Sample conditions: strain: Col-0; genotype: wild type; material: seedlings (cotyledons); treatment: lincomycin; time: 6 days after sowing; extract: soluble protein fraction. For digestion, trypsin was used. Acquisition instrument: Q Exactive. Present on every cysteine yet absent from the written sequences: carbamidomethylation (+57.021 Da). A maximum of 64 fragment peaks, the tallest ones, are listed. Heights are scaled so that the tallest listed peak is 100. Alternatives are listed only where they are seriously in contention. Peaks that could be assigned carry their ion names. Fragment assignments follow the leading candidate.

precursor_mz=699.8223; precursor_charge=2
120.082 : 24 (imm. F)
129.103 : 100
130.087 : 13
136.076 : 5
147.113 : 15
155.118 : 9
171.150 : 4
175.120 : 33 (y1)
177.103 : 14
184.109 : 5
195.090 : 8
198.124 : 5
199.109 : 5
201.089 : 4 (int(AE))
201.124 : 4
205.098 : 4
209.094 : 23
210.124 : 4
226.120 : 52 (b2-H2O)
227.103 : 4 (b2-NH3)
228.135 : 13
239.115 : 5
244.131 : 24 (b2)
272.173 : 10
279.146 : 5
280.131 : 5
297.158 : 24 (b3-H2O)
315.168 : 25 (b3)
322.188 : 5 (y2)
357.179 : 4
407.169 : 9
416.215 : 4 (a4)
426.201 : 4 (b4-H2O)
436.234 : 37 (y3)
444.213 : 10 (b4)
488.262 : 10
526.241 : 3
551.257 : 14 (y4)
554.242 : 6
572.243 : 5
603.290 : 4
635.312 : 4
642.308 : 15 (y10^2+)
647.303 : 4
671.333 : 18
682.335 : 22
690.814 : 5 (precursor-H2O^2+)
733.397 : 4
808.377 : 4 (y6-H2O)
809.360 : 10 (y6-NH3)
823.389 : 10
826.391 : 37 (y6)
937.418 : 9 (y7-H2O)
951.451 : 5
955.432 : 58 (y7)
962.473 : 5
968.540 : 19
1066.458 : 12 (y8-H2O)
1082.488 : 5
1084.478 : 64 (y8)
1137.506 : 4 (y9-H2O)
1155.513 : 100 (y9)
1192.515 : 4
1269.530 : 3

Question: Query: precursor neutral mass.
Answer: (m/z − 1.00728) × 2 = 1397.630 Da.

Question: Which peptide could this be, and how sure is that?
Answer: DKAEEQFDNFR, probability 0.99